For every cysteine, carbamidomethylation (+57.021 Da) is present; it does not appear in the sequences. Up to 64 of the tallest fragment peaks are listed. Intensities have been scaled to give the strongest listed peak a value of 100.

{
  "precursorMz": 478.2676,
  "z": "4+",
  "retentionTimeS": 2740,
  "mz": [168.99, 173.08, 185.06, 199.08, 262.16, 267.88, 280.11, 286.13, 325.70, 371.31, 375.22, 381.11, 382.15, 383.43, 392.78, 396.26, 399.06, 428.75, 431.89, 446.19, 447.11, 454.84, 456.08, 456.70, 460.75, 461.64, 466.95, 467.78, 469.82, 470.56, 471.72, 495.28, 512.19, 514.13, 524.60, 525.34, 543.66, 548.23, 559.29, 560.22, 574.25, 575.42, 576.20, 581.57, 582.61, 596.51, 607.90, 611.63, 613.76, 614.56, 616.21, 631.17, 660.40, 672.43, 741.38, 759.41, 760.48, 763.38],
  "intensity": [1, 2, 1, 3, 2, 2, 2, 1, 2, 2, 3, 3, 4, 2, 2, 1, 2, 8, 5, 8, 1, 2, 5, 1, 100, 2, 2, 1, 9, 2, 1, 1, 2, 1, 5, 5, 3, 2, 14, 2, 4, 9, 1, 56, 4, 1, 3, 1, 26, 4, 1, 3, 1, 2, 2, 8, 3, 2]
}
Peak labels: 325.70 = b6²⁺ | 431.89 = b8²⁺ | 548.23 = y5 | 574.25 = y10²⁺ | 575.42 = y15-H2O³⁺ | 581.57 = y15³⁺ | 613.76 = b11²⁺ or y16³⁺ | 763.38 = b7
Top hit: APLRPDIVTYVHSNISK
Match confidence: 0.99
Modifications: none; Molecular formula: C86H140N24O25; Calculated mass: 1909.0421 Da; Error: -0.4 ppm; Explained intensity: 30%; Backbone bonds with an ion: 5 of 16; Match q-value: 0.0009; Precursor neutral mass: 1909.041 Da; Residues whose order the peaks leave open: A1-P2, L3-D6, T9-H12, S13-K17

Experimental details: Proteins were digested with trypsin. Fragmentation method: CID. Fragment m/z values are accurate only to about 0.5.